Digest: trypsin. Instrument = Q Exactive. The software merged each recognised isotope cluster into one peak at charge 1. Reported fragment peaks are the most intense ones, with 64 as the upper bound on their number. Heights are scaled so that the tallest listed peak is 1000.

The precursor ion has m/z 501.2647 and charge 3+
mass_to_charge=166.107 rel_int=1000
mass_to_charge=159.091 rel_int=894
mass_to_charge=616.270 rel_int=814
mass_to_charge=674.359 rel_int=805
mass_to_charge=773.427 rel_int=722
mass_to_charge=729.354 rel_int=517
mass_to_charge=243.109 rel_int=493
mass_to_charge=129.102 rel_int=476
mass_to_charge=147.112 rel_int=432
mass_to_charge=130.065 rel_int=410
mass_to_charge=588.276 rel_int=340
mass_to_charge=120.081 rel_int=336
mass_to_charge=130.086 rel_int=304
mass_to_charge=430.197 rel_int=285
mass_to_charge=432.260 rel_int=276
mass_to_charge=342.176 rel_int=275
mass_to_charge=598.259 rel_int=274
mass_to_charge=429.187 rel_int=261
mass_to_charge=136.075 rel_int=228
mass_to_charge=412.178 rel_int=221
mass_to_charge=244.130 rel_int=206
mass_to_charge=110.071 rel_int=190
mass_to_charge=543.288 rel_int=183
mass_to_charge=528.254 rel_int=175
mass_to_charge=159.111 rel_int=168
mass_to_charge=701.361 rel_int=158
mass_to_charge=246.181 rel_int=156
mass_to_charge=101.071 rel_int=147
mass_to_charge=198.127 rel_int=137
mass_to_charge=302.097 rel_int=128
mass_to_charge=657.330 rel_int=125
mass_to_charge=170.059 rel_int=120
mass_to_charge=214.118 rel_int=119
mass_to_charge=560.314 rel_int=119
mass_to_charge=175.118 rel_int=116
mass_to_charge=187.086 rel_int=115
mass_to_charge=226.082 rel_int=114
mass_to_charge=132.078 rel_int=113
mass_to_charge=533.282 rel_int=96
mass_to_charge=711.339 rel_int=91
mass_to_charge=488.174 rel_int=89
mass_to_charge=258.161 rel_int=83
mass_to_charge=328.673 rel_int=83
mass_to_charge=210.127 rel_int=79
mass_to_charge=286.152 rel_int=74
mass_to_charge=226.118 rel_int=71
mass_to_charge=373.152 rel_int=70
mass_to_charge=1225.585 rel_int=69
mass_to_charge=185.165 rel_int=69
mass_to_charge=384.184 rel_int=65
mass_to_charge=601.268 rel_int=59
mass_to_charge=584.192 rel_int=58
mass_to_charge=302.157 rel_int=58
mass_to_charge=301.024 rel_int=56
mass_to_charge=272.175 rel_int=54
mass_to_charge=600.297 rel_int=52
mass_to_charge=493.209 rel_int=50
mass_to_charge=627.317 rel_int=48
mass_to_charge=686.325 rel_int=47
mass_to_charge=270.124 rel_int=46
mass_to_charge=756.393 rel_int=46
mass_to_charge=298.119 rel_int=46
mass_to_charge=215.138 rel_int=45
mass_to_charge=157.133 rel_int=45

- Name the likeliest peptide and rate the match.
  {"KDGEWIVNQWVK": "firm"}

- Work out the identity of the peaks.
  Imm-Q 101.071 | y1-H2O+ 129.102 | y1-NH3+ 130.086 | y1+ 147.112 | Imm-W 159.091 | int(VN) 214.118 | b2-H2O+ 226.118 | int(NQ) 243.109 | b2+ 244.130 | y2+ 246.181 | int(WV-CO) 258.161 | int(WV) 286.152 | int(DGE) 302.097 | int(VNQ) 342.176 | int(GEW) 373.152 | b4-H2O+ 412.178 | int(NQW) 429.187 | b4+ 430.197 | y3+ 432.260 | int(DGEW) 488.174 | int(VNQW) 528.254 | y4-NH3+ 543.288 | y4+ 560.314 | a5+ 588.276 | b5-H2O+ 598.259 | b5+ 616.270 | y5-NH3+ 657.330 | y5+ 674.359 | a6+ 701.361 | b6-H2O+ 711.339 | b6+ 729.354 | y6+ 773.427

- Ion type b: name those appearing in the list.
  b2, b4, b5 and b6.